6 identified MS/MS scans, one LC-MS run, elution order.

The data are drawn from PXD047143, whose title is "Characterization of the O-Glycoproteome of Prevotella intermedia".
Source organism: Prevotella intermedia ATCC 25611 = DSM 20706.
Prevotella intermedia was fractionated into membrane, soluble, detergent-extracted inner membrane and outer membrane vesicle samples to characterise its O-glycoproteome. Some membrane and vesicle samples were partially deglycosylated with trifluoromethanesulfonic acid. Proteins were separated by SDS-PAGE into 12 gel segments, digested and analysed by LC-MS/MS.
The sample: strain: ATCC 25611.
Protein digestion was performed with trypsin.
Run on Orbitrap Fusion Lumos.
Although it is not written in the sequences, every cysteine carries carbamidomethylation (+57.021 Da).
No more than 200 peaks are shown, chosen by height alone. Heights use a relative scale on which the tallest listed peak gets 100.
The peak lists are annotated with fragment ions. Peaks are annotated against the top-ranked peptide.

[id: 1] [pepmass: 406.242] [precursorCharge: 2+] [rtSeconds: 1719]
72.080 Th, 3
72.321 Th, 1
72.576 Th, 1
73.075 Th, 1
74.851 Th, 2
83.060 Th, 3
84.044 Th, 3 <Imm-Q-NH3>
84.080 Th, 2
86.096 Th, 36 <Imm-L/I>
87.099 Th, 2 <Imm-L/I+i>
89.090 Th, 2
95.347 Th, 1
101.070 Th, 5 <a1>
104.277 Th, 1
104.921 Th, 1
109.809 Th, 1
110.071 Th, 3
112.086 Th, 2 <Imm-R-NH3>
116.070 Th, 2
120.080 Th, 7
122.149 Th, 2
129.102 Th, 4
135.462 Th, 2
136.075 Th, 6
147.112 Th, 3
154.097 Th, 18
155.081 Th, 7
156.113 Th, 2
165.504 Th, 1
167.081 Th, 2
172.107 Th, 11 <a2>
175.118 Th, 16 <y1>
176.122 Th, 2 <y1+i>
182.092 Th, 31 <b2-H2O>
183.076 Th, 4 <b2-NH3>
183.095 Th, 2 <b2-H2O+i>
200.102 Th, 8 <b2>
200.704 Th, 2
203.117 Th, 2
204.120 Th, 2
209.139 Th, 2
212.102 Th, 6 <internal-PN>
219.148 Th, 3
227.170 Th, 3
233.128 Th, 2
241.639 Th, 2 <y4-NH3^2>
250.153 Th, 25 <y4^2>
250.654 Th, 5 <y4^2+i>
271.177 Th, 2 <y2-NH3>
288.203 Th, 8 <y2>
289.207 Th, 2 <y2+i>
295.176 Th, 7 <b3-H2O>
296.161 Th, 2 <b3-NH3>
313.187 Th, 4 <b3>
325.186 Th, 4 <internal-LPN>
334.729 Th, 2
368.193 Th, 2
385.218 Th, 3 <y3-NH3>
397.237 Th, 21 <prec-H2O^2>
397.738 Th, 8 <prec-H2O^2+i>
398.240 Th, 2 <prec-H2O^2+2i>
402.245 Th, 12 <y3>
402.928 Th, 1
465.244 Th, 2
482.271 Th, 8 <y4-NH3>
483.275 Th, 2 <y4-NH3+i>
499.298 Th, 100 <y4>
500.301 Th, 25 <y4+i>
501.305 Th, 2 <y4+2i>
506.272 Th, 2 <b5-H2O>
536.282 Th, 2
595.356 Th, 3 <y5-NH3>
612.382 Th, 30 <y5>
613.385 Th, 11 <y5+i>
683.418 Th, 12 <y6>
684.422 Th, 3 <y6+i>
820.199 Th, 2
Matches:
1. QALPNLR [very high, 99%]

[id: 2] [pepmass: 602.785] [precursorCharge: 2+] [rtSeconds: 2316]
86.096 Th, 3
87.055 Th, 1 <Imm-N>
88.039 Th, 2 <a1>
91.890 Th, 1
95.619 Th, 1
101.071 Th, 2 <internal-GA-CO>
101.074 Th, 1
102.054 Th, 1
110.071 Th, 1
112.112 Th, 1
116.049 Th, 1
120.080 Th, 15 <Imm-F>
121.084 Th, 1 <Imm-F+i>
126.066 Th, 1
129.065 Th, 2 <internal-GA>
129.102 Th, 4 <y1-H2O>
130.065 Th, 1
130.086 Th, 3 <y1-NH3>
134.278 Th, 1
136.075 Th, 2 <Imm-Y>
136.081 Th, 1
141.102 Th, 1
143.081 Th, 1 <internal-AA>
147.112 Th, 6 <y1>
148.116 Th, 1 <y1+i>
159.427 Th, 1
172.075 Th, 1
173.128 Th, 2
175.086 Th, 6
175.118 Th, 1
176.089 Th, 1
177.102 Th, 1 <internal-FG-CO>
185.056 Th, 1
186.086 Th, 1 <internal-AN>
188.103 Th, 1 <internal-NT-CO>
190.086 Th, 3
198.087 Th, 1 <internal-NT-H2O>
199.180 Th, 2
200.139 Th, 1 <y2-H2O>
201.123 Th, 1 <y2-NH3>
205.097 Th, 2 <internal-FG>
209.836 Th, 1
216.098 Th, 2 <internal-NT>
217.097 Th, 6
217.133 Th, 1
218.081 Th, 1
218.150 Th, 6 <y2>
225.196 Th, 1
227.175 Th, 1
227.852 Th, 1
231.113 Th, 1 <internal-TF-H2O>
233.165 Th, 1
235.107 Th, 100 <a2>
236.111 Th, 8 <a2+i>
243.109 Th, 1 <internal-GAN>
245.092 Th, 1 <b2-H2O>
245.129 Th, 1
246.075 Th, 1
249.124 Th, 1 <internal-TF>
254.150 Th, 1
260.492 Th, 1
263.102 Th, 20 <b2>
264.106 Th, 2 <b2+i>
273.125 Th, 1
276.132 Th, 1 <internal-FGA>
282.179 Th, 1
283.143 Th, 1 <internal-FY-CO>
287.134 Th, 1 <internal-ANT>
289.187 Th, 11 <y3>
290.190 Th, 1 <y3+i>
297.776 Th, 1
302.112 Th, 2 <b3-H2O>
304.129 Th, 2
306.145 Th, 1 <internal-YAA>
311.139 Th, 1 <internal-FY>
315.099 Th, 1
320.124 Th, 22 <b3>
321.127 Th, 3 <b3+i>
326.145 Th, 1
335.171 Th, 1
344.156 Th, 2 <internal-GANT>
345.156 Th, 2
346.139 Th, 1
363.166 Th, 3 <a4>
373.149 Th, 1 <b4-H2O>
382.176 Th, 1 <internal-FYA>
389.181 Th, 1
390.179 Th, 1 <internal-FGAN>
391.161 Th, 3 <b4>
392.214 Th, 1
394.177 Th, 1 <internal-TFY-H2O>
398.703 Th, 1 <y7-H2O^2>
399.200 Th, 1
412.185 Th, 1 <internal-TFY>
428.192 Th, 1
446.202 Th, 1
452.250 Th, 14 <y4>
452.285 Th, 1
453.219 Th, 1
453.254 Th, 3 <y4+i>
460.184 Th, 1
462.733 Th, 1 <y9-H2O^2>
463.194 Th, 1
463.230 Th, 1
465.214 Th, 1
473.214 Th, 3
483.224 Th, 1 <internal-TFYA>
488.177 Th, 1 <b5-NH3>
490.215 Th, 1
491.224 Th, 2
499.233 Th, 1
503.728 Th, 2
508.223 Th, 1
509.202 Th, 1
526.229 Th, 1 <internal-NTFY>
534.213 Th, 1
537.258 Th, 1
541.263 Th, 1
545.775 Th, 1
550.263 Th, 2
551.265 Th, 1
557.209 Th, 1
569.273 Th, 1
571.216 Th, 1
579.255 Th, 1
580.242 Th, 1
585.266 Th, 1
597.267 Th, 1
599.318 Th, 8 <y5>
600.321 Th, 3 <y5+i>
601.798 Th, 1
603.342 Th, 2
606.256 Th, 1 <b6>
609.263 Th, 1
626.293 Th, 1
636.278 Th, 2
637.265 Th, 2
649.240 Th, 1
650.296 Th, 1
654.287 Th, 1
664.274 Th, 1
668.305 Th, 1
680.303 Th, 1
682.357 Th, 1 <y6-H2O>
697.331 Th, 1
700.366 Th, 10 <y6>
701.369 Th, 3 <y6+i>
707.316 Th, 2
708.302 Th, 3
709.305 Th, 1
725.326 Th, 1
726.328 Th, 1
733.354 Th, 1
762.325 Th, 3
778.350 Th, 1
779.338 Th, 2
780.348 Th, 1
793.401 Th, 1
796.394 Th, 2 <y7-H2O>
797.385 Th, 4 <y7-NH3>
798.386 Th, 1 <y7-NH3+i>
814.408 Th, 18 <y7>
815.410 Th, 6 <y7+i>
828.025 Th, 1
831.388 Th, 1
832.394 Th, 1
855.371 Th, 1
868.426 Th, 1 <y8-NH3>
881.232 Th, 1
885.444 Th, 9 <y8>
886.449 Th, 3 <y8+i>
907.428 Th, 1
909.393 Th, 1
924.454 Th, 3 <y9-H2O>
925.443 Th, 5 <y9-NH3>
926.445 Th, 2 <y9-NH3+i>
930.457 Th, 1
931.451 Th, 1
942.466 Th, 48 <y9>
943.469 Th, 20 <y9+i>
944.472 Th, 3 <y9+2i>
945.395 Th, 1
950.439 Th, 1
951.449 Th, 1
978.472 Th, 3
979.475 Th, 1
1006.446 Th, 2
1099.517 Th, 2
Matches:
1. DFGANTFYAAK [very high, 99%]
Another precursor seems to contribute: TVPFIDDEDR, 2+, precursor 603.78. Ions: y1 = 175.12; y4 = 534.21; y5 = 649.24; y6 = 762.33; y7 = 909.39; y8 = 1006.45

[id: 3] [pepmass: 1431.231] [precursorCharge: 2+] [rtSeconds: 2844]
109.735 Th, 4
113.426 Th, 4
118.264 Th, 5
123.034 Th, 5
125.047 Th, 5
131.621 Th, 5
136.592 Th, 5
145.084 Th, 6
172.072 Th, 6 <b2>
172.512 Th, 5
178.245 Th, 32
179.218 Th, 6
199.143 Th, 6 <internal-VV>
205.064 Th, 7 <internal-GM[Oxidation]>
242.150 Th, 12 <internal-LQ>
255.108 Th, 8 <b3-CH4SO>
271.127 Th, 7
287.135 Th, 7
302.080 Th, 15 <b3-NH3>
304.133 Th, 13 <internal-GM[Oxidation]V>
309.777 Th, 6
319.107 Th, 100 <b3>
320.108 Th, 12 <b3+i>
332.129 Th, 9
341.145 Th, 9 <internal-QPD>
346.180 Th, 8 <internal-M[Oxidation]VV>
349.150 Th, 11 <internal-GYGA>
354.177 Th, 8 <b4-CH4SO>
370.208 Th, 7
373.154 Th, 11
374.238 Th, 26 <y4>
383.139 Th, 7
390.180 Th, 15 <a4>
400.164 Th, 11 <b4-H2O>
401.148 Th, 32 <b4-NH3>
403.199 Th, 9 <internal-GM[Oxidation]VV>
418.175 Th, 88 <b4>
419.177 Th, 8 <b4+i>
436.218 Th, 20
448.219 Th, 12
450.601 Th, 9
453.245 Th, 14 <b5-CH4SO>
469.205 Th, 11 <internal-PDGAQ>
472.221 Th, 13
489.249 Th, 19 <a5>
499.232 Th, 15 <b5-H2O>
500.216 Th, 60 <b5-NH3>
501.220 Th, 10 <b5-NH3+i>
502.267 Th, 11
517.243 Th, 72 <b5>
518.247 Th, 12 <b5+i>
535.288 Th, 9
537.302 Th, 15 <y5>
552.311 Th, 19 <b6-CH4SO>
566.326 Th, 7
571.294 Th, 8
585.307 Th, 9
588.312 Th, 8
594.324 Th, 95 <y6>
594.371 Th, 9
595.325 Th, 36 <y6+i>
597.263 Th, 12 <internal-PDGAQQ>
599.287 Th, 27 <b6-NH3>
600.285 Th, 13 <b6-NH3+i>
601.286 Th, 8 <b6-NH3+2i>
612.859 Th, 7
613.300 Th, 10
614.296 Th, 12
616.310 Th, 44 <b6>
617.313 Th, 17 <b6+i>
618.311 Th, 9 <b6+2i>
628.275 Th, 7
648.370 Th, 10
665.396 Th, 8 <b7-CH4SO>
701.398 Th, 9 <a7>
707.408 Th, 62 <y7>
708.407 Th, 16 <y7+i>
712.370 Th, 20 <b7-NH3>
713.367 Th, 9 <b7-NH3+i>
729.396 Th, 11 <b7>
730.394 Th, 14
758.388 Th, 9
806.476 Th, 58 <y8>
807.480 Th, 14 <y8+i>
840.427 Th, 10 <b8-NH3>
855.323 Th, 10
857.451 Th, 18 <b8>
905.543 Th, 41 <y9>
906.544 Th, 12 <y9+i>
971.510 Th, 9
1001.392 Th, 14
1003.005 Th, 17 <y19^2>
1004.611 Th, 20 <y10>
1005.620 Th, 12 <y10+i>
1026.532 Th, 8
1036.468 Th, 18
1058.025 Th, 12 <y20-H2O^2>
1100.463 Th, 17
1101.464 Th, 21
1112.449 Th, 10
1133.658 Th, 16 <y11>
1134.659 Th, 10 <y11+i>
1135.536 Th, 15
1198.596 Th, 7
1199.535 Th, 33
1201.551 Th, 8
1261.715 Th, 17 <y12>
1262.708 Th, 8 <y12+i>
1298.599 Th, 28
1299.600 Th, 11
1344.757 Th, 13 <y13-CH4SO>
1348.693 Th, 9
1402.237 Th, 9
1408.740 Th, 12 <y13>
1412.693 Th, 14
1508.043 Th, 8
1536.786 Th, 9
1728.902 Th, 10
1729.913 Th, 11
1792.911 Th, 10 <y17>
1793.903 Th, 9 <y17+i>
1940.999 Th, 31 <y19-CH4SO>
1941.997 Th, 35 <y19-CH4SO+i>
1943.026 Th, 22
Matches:
1. NGM[Oxidation]VVVLQPDGAQQM[Oxidation]QEVVVIGYGAVK [very high, 99%]

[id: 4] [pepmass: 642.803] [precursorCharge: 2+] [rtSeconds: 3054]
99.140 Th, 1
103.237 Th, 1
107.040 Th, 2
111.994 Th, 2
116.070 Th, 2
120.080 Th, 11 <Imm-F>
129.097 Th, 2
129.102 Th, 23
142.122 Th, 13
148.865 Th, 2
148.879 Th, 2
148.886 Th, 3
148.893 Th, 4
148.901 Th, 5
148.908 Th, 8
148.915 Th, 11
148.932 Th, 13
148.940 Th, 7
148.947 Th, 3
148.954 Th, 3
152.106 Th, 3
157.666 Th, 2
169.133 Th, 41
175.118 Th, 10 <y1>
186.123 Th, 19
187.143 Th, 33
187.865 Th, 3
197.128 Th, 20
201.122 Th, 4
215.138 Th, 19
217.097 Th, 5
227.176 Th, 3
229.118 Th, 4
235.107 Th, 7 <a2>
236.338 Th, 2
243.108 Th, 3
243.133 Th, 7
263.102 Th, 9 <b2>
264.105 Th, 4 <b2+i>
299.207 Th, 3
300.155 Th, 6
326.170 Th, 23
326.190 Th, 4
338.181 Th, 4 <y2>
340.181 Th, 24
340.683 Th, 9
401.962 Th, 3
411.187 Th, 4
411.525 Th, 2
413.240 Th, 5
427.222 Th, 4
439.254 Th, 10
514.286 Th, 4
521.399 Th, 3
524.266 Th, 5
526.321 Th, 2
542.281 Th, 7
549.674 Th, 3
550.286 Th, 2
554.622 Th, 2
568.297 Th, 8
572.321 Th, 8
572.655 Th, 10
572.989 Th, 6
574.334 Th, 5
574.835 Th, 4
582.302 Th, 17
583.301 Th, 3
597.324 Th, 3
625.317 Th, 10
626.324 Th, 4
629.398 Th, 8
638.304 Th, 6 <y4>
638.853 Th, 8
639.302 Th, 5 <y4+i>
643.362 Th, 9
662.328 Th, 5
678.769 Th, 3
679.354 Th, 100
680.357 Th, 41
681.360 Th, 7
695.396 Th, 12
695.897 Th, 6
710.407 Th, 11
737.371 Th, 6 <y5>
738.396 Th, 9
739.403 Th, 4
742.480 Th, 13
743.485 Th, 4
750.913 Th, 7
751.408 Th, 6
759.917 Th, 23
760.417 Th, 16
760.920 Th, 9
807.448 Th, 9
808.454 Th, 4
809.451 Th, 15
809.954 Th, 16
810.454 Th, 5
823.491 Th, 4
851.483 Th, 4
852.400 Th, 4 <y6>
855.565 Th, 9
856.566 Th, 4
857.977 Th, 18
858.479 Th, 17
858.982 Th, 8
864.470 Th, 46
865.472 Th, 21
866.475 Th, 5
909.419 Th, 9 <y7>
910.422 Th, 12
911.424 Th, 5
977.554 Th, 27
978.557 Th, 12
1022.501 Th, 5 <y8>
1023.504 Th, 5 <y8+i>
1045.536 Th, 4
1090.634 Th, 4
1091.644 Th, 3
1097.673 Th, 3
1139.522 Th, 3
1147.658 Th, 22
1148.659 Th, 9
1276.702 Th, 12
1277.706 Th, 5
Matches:
1. FDLGDVWNYR [high, 90%]
Another precursor seems to contribute: ITPVELEGLLGKPPFYR, 3+, precursor 643.70. Ions: b2 = 215.14; y4 = 582.30; y5 = 679.35; y6 = 807.45; y7 = 864.47; y8 = 977.55; y9 = 1090.63; y10 = 1147.66; y11 = 1276.70

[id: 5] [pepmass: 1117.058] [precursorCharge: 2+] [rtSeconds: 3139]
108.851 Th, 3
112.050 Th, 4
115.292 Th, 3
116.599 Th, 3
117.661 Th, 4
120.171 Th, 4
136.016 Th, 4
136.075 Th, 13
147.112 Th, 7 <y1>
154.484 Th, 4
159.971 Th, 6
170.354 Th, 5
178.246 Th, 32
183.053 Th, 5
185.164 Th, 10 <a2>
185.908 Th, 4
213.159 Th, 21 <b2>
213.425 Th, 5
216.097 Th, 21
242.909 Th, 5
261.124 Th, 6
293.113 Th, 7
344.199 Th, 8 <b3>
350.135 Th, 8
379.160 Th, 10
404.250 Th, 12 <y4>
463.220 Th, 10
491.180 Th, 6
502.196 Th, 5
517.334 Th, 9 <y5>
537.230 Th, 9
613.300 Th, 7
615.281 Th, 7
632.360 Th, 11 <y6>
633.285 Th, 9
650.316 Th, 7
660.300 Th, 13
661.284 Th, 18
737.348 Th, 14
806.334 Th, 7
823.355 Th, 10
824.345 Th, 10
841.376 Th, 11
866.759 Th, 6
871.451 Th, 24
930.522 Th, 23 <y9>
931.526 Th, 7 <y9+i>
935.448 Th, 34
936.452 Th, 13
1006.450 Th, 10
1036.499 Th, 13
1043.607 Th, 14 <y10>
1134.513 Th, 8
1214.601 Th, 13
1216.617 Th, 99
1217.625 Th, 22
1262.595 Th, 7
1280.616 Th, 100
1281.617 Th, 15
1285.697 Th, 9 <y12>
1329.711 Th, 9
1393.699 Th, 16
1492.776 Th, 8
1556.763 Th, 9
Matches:
1. LVMLDCSENQLGQLDLSGLK [high, 90%]
Another precursor seems to contribute: TNYEGLYIPFTPTSIM[Oxidation]DGAK, 2+, precursor 1117.54. Ions: b2 = 216.10; b3 = 379.16; y5 = 537.23; y6 = 650.32; y7 = 737.35; b7 = 841.38; y9 = 935.45; y10 = 1036.50; y12 = 1280.62; y13 = 1393.70; y14 = 1556.76

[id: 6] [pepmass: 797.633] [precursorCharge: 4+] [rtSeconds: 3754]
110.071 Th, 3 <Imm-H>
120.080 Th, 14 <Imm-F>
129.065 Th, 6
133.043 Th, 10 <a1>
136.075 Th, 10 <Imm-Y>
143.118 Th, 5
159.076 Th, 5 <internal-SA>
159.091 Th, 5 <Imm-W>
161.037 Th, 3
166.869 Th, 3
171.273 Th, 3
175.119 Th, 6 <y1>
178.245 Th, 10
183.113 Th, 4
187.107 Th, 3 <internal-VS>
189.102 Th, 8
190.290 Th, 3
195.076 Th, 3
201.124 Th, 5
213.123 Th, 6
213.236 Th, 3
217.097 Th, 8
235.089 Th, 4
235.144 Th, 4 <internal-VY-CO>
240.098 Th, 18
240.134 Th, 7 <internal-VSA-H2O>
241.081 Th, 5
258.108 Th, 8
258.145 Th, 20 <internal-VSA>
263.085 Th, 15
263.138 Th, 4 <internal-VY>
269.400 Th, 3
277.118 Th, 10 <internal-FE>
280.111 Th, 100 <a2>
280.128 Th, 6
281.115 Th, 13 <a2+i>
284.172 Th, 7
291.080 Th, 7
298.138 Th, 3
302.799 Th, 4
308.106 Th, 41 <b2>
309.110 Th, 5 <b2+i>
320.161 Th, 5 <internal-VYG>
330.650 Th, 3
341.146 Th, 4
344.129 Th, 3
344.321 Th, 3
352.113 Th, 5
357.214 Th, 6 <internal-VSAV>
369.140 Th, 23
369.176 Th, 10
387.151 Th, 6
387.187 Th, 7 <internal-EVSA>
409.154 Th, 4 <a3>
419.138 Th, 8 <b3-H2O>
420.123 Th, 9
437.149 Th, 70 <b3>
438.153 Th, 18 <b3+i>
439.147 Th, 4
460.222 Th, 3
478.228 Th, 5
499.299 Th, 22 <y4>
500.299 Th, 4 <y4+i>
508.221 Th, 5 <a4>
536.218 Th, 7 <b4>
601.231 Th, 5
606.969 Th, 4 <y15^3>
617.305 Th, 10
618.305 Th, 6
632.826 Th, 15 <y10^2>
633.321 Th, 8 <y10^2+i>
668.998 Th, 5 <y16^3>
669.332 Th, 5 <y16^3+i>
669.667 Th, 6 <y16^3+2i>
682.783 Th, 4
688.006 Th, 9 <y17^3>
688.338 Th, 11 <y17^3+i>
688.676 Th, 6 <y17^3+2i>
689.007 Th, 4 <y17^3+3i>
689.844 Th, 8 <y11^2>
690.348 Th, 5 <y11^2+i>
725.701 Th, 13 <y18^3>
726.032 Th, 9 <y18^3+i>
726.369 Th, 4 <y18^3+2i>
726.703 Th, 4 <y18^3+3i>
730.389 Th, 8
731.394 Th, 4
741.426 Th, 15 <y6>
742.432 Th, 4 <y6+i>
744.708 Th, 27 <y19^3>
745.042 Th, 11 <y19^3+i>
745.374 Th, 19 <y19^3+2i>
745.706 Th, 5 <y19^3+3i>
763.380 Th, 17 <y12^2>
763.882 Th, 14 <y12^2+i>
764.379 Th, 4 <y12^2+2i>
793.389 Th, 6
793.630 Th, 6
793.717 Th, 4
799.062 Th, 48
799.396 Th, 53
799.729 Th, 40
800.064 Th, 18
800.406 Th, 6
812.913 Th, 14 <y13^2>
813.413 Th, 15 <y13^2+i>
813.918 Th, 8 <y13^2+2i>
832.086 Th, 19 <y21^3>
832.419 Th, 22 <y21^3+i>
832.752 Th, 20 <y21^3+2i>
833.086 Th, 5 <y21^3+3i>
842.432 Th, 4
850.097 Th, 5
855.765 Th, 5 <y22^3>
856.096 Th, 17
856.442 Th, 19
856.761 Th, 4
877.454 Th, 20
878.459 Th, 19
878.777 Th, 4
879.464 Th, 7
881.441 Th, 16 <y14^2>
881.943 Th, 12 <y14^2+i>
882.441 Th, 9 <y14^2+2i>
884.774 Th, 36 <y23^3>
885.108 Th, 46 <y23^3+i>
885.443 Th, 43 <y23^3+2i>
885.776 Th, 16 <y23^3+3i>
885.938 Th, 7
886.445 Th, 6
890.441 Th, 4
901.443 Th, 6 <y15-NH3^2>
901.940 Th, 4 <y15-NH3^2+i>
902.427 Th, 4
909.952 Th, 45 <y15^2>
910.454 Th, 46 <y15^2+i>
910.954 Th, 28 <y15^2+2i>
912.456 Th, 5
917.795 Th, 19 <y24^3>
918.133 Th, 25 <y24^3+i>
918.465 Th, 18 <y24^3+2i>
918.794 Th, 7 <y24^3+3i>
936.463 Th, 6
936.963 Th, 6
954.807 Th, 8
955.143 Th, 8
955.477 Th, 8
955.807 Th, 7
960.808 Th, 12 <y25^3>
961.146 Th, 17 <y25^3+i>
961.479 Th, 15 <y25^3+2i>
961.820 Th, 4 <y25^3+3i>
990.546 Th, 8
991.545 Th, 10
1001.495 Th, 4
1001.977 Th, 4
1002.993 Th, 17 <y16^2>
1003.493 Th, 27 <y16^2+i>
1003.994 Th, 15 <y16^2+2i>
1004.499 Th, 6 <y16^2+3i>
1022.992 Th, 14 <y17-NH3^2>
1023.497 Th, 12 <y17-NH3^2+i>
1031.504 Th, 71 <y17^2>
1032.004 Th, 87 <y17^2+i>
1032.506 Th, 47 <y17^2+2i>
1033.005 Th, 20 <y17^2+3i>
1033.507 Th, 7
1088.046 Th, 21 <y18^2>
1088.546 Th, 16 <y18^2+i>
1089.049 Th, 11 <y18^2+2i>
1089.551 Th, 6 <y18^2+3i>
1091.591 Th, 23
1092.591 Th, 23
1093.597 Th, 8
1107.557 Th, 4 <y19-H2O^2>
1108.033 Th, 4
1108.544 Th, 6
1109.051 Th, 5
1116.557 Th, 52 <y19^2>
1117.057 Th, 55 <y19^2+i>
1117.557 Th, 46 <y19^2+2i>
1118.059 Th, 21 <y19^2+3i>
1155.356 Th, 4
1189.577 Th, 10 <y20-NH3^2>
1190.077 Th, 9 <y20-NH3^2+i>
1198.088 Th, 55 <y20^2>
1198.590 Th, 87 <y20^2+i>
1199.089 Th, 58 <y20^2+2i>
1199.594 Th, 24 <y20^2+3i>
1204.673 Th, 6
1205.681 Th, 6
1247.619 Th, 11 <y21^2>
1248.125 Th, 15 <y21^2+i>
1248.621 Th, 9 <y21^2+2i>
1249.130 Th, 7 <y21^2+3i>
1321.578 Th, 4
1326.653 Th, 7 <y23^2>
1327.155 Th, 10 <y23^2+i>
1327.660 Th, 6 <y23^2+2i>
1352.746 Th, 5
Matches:
1. CFEVSAVYGLGWGHVFNHRDDLEPINR [very high, 99%]